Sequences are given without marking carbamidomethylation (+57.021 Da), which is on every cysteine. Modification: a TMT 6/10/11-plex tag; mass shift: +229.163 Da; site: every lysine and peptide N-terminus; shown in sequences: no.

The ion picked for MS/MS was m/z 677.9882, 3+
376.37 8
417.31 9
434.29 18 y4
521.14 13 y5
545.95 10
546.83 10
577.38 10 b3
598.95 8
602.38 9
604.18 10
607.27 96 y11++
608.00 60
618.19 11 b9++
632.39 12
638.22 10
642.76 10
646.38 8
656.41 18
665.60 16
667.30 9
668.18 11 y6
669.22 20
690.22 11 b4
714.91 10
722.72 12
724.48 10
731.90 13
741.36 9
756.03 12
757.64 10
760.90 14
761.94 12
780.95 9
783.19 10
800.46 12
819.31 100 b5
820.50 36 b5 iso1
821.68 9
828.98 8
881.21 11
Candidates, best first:
1) MDTLEPFGDEFSGMAR - fairly high, 90%
Modified residues: only the fixed ones; Chemical formula: C85[13C]4H135N20[15N]O29S2; Monoisotopic mass: 2030.9281 Da; Precursor error: +7.2 ppm; Share of listed intensity explained: 44%; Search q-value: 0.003; Protein's organism: Homo sapiens; Stretches of unproven order: M1-T3, P6-D9, G13-R16

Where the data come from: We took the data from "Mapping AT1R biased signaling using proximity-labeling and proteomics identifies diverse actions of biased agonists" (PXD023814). Sample: Homo sapiens. Experimental condition: material: cells (streptavidin-enriched proximity-labeled proteins); genotype: doxycycline-inducible AT1R-APEX overexpression; extract: biotin-streptavidin enrichment; method: TMT multiplexed labeling, Orbitrap. The peptides result from digestion with trypsin. Fragmented using CID. Fragment tolerance: 0.5 m/z.